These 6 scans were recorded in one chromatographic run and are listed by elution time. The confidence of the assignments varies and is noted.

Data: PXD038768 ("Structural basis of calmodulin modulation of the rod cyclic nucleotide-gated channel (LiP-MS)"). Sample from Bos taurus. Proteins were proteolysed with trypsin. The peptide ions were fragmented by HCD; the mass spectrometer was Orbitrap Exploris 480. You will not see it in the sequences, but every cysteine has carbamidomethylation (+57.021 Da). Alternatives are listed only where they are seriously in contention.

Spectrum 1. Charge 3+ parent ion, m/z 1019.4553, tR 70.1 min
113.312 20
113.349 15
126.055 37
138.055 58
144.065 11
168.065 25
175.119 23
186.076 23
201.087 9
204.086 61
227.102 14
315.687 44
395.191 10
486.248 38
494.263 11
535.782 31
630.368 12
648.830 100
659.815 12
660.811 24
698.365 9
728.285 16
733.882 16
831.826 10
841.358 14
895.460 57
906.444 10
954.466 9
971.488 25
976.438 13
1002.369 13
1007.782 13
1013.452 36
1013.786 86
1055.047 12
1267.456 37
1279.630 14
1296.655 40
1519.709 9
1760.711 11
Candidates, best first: {"EASSGPEEEAEEPPEAVPEVPEDEAVRR, carrying a sodium ion in place of a proton (+21.982 Da) at an undetermined site": "about even"}
Explained peaks: 648.830: y11++, 1013.786: prec-NH3+++, 895.460: y16++, 315.687: y5++, 1296.655: y11, 486.248: y8++, 1267.456: b12, 1013.452: prec-H2O+++, 535.782: y9++, 971.488: y8, 175.119: y1, 733.882: y13++, 227.102: EP internal, 1279.630: y11-NH3, 976.438: y27+++, 630.368: y5, 1760.711: b17, 494.263: PPEAV internal, 395.191: PPEA internal, 698.365: y12++, 954.466: y8-NH3, 201.087: b2

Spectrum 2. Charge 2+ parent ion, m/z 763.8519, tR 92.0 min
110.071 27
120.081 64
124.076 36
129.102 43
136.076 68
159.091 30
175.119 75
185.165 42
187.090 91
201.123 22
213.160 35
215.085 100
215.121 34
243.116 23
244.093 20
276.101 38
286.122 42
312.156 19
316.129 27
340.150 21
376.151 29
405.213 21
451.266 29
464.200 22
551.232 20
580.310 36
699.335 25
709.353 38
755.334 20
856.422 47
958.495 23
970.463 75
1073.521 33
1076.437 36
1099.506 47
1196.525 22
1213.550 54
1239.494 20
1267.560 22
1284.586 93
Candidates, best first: unknown

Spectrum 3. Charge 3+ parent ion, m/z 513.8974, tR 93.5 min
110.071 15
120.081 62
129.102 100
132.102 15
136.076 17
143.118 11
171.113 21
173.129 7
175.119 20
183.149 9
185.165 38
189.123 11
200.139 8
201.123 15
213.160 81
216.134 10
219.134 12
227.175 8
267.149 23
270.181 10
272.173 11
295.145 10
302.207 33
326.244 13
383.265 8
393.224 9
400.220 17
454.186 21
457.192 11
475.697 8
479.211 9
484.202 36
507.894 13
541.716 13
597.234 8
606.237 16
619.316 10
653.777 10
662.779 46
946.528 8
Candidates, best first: {"SKIEDYFPEFAR and a calcium ion in place of two protons (+37.947 Da), position not fixed by the fragments": "highly likely"}
Explained peaks: 120.081: imm(F), 662.779: y10++, 175.119: y1, 136.076: imm(Y), 606.237: y9++, 507.894: prec-H2O+++, 541.716: y8++, 619.316: y5, 216.134: b2, 653.777: y10-H2O++, 393.224: y3, 597.234: y9-H2O++

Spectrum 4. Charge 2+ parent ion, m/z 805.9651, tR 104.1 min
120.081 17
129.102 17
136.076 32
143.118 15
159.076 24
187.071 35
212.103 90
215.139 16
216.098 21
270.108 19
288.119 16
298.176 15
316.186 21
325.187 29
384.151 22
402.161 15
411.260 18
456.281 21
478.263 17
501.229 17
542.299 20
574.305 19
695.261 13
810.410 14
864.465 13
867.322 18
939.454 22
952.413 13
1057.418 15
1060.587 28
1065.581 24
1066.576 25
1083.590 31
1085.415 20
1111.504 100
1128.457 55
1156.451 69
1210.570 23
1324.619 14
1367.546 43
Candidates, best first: {"TLTLVPLLAN[Deamidated]NRER": "about even", "TLTLVPLLANN[Deamidated]RER": "less likely"}
Explained peaks (first sequence): 1083.590: y9, 1066.576: y9-H2O isotope, 1065.581: y9-H2O, 316.186: b3, 542.299: y9++, 574.305: y4, 411.260: b4-H2O, 215.139: b2, 298.176: b3-H2O

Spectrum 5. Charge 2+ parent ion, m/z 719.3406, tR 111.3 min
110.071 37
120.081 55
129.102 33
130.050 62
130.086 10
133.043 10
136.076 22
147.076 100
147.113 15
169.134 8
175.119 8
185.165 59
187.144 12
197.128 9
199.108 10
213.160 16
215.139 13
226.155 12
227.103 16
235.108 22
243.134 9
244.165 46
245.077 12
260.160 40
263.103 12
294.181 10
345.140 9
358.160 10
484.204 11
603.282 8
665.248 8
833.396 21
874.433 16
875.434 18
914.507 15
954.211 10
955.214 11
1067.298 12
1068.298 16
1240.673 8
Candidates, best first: {"DFTSEQIDEILQ": "about even"}
Explained peaks: 147.076: y1, 130.050: y1-NH3, 120.081: imm(F), 260.160: y2, 235.108: a2, 263.103: b2, 358.160: IDE internal, 243.134: y2-NH3, 345.140: SEQ internal

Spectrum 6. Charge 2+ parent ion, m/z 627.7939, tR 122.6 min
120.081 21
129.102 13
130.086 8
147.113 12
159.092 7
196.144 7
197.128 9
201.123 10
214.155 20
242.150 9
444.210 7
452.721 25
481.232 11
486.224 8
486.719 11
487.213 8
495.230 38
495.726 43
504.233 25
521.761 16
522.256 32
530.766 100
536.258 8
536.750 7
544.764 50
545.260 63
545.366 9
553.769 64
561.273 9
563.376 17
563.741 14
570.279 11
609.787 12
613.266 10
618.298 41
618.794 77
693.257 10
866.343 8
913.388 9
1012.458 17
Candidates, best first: {"DIEEIIDELK with a calcium ion in place of two protons (+37.947 Da) (unlocalised)": "less likely"}
Explained peaks: 618.794: prec-H2O++, 129.102: y1-H2O, 147.113: y1, 570.279: y9++, 201.123: a2, 561.273: y9-H2O++, 130.086: y1-NH3, 866.343: b7